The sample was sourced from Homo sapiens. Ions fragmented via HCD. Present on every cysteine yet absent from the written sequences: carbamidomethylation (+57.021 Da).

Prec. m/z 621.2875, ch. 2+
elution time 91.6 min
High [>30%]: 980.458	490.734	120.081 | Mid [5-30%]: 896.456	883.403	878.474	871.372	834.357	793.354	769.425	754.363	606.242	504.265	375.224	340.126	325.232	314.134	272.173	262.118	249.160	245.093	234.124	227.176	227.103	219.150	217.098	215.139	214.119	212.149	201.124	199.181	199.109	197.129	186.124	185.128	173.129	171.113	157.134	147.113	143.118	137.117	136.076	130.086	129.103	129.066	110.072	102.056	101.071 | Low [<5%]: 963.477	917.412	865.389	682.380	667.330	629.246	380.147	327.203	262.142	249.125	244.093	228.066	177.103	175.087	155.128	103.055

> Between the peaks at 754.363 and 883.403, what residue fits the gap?
The interval measures 129.040 and matches glutamate (E), residue mass 129.043.

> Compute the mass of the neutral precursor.
1240.560 Da, where the mass equals 2 times (m/z − 1.00728).

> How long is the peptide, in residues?
It has 10 residues.

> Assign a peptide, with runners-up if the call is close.
FNPESYELDK
Assignment confidence: almost certain, 99%
Close rivals: n/a

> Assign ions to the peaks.
102.056 [imm E], 120.081 [imm F], 129.103 [y1-H2O], 130.086 [y1-NH3], 136.076 [imm Y], 147.113 [y1], 199.109 [PE-CO internal], 227.103 [PE internal], 234.124 [a2], 245.093 [b2-NH3], 262.118 [b2], 262.142 [y2], 314.134 [PES internal], 375.224 [y3], 380.147 [ESY internal], 490.734 [y8++], 504.265 [y4], 606.242 [PESYE internal], 667.330 [y5], 754.363 [y6], 865.389 [y7-H2O], 883.403 [y7], 980.458 [y8]

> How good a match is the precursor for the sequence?
With a calculated m/z of 621.2879, the error comes to -0.6 ppm.

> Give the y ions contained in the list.
y1, y2, y3, y4, y5, y6, y7 and y8.

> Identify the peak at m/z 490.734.
The identity of the m/z 490.734 peak is y8++: the last 8 residues (PESYELDK), charge 2+.